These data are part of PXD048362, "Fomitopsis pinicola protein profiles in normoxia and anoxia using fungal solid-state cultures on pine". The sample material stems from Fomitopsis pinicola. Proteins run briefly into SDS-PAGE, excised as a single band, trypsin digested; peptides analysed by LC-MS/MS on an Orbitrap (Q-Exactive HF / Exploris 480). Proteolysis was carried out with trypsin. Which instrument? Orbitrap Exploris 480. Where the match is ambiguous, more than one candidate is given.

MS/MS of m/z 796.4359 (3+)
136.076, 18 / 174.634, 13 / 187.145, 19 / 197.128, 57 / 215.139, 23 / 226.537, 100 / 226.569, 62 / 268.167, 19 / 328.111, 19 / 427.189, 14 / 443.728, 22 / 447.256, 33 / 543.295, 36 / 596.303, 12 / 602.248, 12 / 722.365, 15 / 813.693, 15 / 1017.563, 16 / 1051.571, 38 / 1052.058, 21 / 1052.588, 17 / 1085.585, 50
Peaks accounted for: 187.145: a2; 197.128: b2-18; 215.139: b2; 268.167: b3-18; 328.111: PDD internal; 447.256: y4; 543.295: y10^2; 1051.571: y21^2; 1085.585: y10
ID: LTAPGAGGLHNLSIPDDVLVTAQK - 0.60
Measured neutral mass: 2386.286 Da